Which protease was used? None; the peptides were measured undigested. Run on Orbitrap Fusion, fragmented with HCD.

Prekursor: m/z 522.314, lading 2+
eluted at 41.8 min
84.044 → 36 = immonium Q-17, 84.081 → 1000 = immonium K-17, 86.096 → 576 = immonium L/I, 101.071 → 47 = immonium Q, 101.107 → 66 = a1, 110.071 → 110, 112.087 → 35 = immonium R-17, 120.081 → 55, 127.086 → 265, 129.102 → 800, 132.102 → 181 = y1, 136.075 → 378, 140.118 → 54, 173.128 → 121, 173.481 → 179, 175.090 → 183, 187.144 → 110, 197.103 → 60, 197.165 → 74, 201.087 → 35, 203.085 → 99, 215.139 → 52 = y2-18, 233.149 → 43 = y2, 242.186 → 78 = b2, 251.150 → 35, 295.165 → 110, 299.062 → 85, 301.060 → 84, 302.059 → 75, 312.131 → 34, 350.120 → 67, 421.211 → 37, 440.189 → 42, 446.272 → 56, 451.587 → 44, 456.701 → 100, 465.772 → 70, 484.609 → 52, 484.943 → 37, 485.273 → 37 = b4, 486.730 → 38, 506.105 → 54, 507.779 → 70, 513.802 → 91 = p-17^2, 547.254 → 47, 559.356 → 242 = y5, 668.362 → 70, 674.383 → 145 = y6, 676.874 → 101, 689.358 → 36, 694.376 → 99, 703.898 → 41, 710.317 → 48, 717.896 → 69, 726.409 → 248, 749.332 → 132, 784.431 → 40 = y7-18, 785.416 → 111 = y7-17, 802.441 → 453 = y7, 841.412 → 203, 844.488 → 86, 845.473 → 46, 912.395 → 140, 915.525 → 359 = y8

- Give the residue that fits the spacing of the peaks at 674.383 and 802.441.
  That is a gap of 128.058, so it matches glutamine (Q) (residue mass 128.059).

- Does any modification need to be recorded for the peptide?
  No, none to report.

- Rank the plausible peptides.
  KLQDGRITI
Confidence in the match: confident, 99%

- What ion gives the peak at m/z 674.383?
  m/z 674.383 is identified as y6, representing the last 6 residues (DGRITI), charge 1+.

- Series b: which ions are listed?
  b2 and b4.

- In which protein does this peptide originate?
  Outer kinetochore KNL1 complex subunit KNL1 (KNL1, Q8NG31), residues 1888 to 1896.

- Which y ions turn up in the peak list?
  y1, y2, y5, y6, y7 and y8.